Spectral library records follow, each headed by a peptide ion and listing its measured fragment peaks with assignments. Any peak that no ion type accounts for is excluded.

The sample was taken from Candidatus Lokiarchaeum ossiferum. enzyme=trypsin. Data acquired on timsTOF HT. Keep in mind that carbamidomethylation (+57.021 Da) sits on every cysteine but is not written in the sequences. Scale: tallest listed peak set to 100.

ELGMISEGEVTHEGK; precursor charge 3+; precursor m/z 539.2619
333.174 12 y3
400.205 12 y7^2
461.206 11 int MISE
470.234 45 y4
493.241 10 y9^2
527.748 22 y10-H2O^2
536.748 48 y10^2
571.287 15 y5
593.294 46 y11^2
670.347 54 y6
687.327 10 y13^2
799.396 11 y7
856.414 100 y8
985.452 32 y9
1072.485 71 y10
Confidence: 99%

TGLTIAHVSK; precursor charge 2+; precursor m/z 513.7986
209.104 5 int AH
237.132 3 int HV
272.165 4 b3
315.199 3 y3-H2O
324.167 3 int HVS
333.209 8 y3
355.195 8 b4-H2O
373.208 6 b4
378.222 10 y7^2
395.205 4 int AHVS
423.236 8 int TIAH
454.274 6 y9-H2O^2
463.275 4 y9^2
470.273 9 y4
541.309 42 y5
654.392 43 y6
694.382 4 b7
755.443 100 y7
868.525 10 y8
925.547 20 y9
Confidence: 99%

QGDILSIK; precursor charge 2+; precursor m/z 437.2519
260.194 20 y2
283.101 9 b3-H2O
284.084 10 b3-NH3
301.112 4 b3
342.199 2 int DIL
347.227 71 y3
396.186 21 b4-H2O
397.170 24 b4-NH3
414.200 2 b4
428.250 80 p-H2O^2
429.231 2 int DILS
442.299 5 y4-H2O
460.313 100 y4
499.287 2 a5
509.270 23 b5-H2O
510.257 8 b5-NH3
527.277 3 b5
573.396 31 y5
596.304 40 b6-H2O
597.289 11 b6-NH3
614.305 3 b6
688.424 34 y6
709.390 6 b7-H2O
727.408 4 b7
745.445 47 y7
Confidence: 99%

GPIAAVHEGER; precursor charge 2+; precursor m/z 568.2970
240.172 5 a3
250.155 4 b3-H2O
339.198 13 b4
361.185 15 y3
392.235 4 b5-H2O
410.233 12 b5
434.719 6 y8^2
490.229 17 y4
491.264 4 y9^2
509.310 10 b6
539.778 18 y10^2
559.290 5 p-H2O^2
618.370 6 a7
627.287 59 y5
646.360 8 b7
726.354 61 y6
775.411 6 b8
797.391 100 y7
868.428 100 y8
961.463 10 b10
981.504 9 y9
Confidence: 99%